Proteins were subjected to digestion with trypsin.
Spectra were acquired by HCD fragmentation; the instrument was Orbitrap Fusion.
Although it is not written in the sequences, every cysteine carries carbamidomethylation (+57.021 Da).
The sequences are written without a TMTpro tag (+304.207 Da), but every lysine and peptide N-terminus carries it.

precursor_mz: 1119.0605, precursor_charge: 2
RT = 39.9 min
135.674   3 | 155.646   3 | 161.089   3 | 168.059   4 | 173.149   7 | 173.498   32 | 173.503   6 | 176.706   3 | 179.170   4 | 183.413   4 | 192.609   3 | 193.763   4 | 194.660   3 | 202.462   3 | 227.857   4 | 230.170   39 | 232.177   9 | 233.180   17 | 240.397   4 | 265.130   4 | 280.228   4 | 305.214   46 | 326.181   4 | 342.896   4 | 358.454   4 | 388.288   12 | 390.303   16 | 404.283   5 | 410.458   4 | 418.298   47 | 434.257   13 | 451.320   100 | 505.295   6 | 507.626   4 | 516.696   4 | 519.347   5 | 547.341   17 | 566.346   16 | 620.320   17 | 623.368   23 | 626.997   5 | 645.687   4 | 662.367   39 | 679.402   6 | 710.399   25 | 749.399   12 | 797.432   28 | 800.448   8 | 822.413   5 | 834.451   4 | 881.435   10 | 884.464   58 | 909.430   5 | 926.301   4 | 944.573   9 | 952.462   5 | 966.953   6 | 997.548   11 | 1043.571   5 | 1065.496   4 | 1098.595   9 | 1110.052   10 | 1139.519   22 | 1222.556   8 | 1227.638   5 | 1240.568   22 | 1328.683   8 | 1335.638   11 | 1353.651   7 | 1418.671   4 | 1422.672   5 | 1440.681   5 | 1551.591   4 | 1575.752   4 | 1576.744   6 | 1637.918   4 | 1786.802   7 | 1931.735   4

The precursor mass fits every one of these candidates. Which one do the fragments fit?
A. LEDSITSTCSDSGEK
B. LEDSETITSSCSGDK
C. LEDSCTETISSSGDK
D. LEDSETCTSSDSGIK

Selected: C, LEDSCTETISSSGDK. b and y ions with a match: 7 for A, 10 for B, 21 for C and 11 for D.

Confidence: 99%
Peaks accounted for: 451.32 y1; 566.35 y2; 623.37 y3; 710.40 y4; 797.43 y5; 884.46 y6; 997.55 y7; 1098.60 y8; 1227.64 y9; 1328.68 y10; 1575.75 y12; 418.30 b1; 547.34 b2; 662.37 b3; 749.40 b4; 909.43 b5; 1139.52 b7; 1240.57 b8; 1353.65 b9; 1440.68 b10; 1786.80 b14; 1222.56 b8-18; 1335.64 b9-18; 1422.67 b10-18; 390.30 a1; 519.35 a2; 881.44 a5; 1110.05 precursor-18^2; 305.21 whole tag; 1576.74 y12 13C